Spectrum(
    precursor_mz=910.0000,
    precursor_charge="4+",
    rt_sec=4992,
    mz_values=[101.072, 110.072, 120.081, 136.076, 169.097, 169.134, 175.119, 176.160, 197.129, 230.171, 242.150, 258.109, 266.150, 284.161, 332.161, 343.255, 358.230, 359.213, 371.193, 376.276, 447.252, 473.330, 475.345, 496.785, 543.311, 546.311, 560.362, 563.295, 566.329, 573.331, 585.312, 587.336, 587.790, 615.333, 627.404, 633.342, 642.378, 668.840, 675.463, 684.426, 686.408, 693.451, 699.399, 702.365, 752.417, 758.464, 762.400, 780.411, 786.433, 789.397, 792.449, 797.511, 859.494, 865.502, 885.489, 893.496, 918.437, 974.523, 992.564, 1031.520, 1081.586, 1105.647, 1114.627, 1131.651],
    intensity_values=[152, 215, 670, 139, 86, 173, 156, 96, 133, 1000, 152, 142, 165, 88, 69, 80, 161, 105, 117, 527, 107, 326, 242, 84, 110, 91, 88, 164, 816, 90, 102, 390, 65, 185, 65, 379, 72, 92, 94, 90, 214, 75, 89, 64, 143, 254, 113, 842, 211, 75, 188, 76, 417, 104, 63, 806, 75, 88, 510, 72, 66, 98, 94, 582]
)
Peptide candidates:
1. (tmt)-QSTSFLVLQEILESDGK(tmt)GDPNK(tmt)PSGFR (confidence 0.90)
Calculated monoisotopic mass: 3635.9768 Da
Error: -1.6 ppm
Share of listed intensity explained: 63%
Bond coverage: 12 of 26
Protein match: PDZ and LIM domain protein 1 (Pdlim1, O70400)
Position in protein: 210-236
Precursor neutral mass: 3635.971 Da
Order taken from the database: S2-T3, Q9-I11, L12-D15, G16-D19, P20-K22, P23-F26
Annotated peaks: 175.119 is y1 +R, 563.295 is y5, 1131.651 is y8 +PNK(tmt), 566.329 is y8^2+, 859.494 is y12^2+, 573.331 is y12^3+, 1081.586 is y16^2+, 358.230 is b1 +(tmt)-Q, 546.311 is b3 +ST, 633.342 is b4 +S, 780.411 is b5 +F, 893.496 is b6 +L, 992.564 is b7 +V, 1105.647 is b8 +L, 1114.627 is y8-NH3, 615.333 is b4-H2O, 762.400 is b5-H2O, 752.417 is a5, 865.502 is a6, 242.150 is int(LQ), 258.109 is int(QE), 371.193 is int(LQE), 587.336 is int(DGK(tmt)G), 101.072 is imm Q, 120.081 is imm F, 230.171 is intact tag

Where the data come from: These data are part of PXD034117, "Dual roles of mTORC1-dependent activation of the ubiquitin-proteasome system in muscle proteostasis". Organism: Mus musculus. Proteomics of mouse muscle with chronic mTORC1 stimulation through muscle-specific Tsc1 deletion, with or without PKB/Akt stimulation, compared with controls. The study tests how mTORC1 drives ubiquitin-proteasome system stimulation and muscle atrophy. Proteolysis: trypsin. Recorded on Q Exactive HF.